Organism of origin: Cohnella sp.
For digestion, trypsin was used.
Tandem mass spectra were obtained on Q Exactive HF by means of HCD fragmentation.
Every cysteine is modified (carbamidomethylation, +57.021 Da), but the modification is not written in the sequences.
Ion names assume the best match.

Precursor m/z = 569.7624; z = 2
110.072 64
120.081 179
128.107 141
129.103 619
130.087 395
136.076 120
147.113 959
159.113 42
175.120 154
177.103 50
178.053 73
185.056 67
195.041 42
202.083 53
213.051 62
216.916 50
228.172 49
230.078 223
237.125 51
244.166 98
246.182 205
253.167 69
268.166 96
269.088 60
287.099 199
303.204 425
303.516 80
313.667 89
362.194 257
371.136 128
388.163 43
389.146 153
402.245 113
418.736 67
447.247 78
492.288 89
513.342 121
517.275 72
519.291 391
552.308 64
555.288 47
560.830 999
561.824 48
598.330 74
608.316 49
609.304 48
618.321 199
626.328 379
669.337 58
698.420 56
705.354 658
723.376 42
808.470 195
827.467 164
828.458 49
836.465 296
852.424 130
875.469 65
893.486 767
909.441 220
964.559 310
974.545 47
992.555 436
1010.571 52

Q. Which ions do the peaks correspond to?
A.
m/z 175.12: y1 +R
m/z 402.25: y3 +NL
m/z 517.28: y4 +D
m/z 618.32: y5 +T
m/z 705.35: y6 +S
m/z 852.42: y7 +F
m/z 909.44: y8 +G
m/z 230.08: b2 +DN
m/z 287.10: b3 +G
m/z 213.05: b2-NH3
m/z 269.09: b3-H2O
m/z 202.08: a2
m/z 120.08: immonium F

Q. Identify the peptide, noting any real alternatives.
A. DNGFSTDNLR [0.99]

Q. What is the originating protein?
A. Adenylosuccinate synthetase (purA, A0ABT6TRT8, Cohnella hashimotonis), residues 88 to 97.